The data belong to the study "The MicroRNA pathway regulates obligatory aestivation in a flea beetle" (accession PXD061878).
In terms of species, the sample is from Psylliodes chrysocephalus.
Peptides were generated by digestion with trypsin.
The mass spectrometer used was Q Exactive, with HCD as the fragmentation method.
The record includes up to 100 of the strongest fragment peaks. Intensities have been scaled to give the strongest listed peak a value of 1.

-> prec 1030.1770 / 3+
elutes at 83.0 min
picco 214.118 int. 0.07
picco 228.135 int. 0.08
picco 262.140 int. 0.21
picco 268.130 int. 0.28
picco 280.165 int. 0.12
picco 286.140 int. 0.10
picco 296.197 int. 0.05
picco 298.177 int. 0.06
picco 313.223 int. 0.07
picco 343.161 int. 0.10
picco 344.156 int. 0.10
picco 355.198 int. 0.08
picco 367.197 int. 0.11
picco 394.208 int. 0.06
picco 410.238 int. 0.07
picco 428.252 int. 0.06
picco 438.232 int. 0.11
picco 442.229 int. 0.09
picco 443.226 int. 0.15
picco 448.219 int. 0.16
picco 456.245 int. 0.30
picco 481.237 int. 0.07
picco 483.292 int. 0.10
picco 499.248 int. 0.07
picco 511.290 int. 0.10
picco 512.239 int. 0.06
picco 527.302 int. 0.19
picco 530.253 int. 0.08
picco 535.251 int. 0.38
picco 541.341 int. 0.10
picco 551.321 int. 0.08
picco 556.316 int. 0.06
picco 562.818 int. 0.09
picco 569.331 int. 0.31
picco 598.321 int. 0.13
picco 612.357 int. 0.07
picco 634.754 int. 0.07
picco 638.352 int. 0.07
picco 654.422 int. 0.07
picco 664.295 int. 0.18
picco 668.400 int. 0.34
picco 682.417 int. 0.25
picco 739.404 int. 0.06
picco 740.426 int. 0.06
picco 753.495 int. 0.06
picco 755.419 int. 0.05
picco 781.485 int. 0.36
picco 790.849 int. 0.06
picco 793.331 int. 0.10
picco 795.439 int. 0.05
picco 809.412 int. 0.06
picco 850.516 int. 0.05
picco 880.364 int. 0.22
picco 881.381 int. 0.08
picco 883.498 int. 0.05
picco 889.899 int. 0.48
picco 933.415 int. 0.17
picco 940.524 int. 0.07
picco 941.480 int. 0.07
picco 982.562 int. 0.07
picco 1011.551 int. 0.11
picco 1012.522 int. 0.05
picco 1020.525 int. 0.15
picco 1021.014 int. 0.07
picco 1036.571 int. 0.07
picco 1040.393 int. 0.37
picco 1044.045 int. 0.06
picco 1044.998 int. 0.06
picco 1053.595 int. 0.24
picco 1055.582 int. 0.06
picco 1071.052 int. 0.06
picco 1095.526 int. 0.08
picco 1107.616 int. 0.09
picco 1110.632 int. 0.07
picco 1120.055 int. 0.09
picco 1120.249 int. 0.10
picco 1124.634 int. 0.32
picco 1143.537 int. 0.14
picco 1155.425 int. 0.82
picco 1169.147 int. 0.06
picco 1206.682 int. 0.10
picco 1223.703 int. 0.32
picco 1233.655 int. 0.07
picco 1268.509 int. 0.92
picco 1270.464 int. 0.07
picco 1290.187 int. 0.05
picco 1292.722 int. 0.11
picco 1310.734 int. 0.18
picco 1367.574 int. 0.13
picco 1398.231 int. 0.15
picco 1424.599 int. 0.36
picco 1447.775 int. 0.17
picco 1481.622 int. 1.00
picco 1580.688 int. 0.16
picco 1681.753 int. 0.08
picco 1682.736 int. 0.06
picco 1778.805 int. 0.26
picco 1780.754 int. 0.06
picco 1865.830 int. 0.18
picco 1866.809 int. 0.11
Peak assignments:
m/z 262.14: y2 +DK
m/z 448.22: y3 +W
m/z 535.25: y4 +S
m/z 268.13: y4^2
m/z 664.30: y5 +E
m/z 793.33: y6 +E
m/z 880.36: y7 +S
m/z 1040.39: y8 +C[Carbamidomethyl]
m/z 1155.43: y9 +D
m/z 1268.51: y10 +L
m/z 634.75: y10^2
m/z 1367.57: y11 +V
m/z 1424.60: y12 +G
m/z 1481.62: y13 +G
m/z 1580.69: y14 +V
m/z 790.85: y14^2
m/z 1681.75: y15 +T
m/z 1778.81: y16 +P
m/z 889.90: y16^2
m/z 1865.83: y17 +S
m/z 933.42: y17^2
m/z 228.14: b3 +IGG
m/z 456.25: b5 +LD
m/z 569.33: b6 +I
m/z 682.42: b7 +L
m/z 781.49: b8 +V
m/z 982.56: b10 +SN
m/z 1053.60: b11 +A
m/z 1124.63: b12 +A
m/z 1223.70: b13 +V
m/z 1310.73: b14 +S
m/z 881.38: y16-NH3^2
m/z 438.23: b5-H2O
m/z 551.32: b6-H2O
m/z 1036.57: b11-NH3
m/z 1107.62: b12-NH3
m/z 1206.68: b13-NH3
m/z 1292.72: b14-H2O
m/z 428.25: a5
m/z 654.42: a7
m/z 214.12: int VGG
m/z 280.17: int PTV-H2O
m/z 286.14: int GLD
m/z 298.18: int PTV
m/z 343.16: int GGLD
m/z 344.16: int SNAA
m/z 355.20: int AVSP
m/z 511.29: int PTVGGV
Rank 1: IGGLDILVSNAAVSPTVGGVLDC[Carbamidomethyl]SEESWDK
Certainty: near certain, 99%
Elemental formula: C133H214N34O48S | Calculated mass: 3087.5070 Da | Backbone bonds with an ion: 24 of 29 | Source protein: Dehydrogenase/reductase SDR family member 4 (PSYICH_LOCUS5197, A0A9P0CM38) | Residues: 84-113 | Measured neutral mass: 3087.509 Da | Order not fixed by the main ion series: I1-G3, L4-D5, S9-N10, D29-K30